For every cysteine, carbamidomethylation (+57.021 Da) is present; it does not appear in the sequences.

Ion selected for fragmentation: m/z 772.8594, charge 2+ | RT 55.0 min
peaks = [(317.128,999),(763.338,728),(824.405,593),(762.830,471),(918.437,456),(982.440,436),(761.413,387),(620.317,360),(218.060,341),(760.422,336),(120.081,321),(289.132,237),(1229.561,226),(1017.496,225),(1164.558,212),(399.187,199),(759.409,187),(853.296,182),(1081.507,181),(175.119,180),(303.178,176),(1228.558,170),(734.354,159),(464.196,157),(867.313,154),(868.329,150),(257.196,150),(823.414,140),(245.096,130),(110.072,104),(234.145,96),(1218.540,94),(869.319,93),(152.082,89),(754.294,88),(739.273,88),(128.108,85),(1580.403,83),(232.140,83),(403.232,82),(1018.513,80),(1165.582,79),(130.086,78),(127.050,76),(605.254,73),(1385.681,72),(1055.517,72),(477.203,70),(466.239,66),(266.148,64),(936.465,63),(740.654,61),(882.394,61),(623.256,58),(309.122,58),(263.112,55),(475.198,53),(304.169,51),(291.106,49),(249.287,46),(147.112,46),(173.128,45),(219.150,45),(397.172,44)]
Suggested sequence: CGVFVTM[+15.9949]NPGYAGR
ID confidence: strong
Alternatives: n/a
Mods: oxidation on M7
Monoisotopic mass: 1543.6912 Da
Mass error: +8.5 ppm
Backbone bonds with an ion: 10 of 13
From protein: Dynein-1, subspecies f (Dhc98D, Q9VAV5)
Protein positions: 2472-2485
Protein's organism: Drosophila melanogaster
Neutral mass: 1543.704 Da
Order taken from the database: C1-G2, T6-M7, P9-G10
Matched peaks: 175.119: y1; 232.140: y2; 303.178: y3; 466.239: y4; 620.317: y6; 734.354: y7; 982.440: y9; 1081.507: y10; 218.060: b2; 317.128: b3; 464.196: b4; 918.437: y9-CH4SO; 289.132: a3; 403.232: int GVFV; 120.081: imm(F)

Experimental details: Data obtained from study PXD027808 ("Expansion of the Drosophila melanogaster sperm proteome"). The sample originates from Drosophila melanogaster. The protease used was trypsin. What were the spectra measured on? Q Exactive.